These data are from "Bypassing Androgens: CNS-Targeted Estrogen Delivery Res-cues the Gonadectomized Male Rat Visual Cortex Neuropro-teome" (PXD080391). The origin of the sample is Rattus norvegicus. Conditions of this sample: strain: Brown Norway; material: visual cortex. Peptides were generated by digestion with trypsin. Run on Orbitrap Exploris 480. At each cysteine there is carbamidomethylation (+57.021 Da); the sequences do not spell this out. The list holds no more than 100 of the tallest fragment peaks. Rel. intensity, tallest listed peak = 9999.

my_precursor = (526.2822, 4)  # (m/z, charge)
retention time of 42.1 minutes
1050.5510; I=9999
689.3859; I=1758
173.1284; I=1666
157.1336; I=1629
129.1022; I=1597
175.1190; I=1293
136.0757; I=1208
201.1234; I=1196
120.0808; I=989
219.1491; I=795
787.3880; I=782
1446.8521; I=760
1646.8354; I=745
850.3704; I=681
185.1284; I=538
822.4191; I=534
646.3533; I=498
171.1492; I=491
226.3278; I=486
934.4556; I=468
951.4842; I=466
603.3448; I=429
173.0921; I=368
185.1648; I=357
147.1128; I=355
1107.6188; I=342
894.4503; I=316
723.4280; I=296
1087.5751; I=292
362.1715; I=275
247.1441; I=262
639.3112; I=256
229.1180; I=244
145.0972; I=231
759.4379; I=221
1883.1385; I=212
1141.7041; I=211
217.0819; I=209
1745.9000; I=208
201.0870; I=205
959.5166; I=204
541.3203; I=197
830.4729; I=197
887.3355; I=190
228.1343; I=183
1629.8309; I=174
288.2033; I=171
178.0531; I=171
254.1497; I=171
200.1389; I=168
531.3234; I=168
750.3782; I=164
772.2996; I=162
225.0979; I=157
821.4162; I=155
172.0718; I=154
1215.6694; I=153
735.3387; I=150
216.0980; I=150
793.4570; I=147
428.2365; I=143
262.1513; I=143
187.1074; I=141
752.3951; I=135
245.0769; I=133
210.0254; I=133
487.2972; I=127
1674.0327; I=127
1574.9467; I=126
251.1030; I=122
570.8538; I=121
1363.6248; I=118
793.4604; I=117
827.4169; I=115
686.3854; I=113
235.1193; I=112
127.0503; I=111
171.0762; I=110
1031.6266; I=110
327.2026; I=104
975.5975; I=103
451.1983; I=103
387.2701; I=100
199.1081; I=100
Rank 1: AIATVSENTKQEAIDEVKR, probability 99%
PTMs: none | Formula: C88H152N26O33 | Monoisotopic mass: 2101.1015 Da | Mass error: -0.9 ppm | Intensity explained: 15% | Protein match: Rab GTPase-binding effector protein 1 (Rabep1, O35550) | Protein's organism: Rattus norvegicus | Residues the ladder does not order: A1-I2, A3-T4, S6-T9, E16-K18
Ion assignments:
a2+ 157.1336
y1+ 175.1190
b2+ 185.1284
y4+ 531.3234
y5+ 646.3533
y6+ 759.4379
y7+ 830.4729
y8+ 959.5166
y9+ 1087.5751
y10+ 1215.6694
y14+ 1646.8354
y15+ 1745.9000